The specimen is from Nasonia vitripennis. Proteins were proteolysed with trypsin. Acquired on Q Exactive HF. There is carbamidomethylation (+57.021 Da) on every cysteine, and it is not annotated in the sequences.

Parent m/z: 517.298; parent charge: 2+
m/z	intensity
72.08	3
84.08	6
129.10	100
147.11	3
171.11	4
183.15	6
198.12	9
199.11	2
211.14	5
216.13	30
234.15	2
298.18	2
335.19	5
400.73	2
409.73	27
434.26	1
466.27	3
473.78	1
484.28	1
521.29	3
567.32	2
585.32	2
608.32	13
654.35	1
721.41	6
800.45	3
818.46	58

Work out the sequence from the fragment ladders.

The uncharged mass of the precursor at m/z 517.298 (2+) is 1032.581 Da.

For the y series, read from the C-terminus and start from water plus a proton (19.018):
y1 147.11: +128.09 = K
y2 234.15: +87.04 = S
y3 335.19: +101.04 = T
y4 434.26: +99.07 = V
y5 521.29: +87.03 = S
y6 608.32: +87.03 = S
y7 721.41: +113.09 = L/I
y8 818.46: +97.05 = P
From: last y ion; to: whole peptide (MH+); difference: 215.13 = a gap consistent with K + S

We read the b series from the N-terminus, starting from a proton (1.007):
b2 216.13: +215.12 = a gap consistent with K + S
b? 800.45: +584.32 = residues not identified by this step
Whole peptide (MH+, less water) minus the last b ion: 215.13 = a gap consistent with K + S

From these steps alone: (215.12 Da)PLSSVTSK. Read L as L or I.

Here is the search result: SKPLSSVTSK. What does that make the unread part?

SK accounts for the 215.12 gap (calc. 215.127).
The whole peptide comes to 1032.582 Da, against 1032.581 measured.

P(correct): 0.99
Marked peaks:
* 72.08 = immonium V
* 84.08 = immonium K-NH3
* 129.10 = y1-H2O
* 147.11 = y1
* 183.15 = int(PL-CO)
* 198.12 = b2-H2O
* 199.11 = b2-NH3
* 211.14 = int(PL)
* 216.13 = b2
* 234.15 = y2
* 298.18 = int(PLS)
* 335.19 = y3
* 400.73 = b8^2
* 409.73 = y8^2
* 434.26 = y4
* 473.78 = y9^2
* 484.28 = int(PLSSV)
* 521.29 = y5
* 608.32 = y6
* 721.41 = y7
* 800.45 = b8
* 818.46 = y8